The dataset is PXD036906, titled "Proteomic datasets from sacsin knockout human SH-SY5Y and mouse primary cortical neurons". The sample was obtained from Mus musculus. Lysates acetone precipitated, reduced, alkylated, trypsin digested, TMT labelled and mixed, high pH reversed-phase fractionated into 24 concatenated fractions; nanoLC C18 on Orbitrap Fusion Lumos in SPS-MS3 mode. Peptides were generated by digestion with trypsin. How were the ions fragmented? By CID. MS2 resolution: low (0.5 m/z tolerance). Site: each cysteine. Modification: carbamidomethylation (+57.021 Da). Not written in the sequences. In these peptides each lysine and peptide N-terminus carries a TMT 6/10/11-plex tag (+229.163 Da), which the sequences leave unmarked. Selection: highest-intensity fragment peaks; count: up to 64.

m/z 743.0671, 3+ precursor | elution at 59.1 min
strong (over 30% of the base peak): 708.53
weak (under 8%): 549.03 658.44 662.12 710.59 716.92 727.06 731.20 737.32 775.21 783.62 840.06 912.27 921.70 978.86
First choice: AASPSICIANTHLLYNPR (confidence 90%)
Monoisotopic mass: 2226.1782 Da | Explained intensity: 4% | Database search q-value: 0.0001 | Source protein: Protein angel homolog 2 (Angel2, Q8K1C0) | Residues: 299-316 | Organism: Mus musculus | Measured neutral mass: 2226.179 Da | Residues whose order the peaks leave open: A1-L14, Y15-N16, P17-R18
Fragment matches:
840.06,b14++
978.86,b16++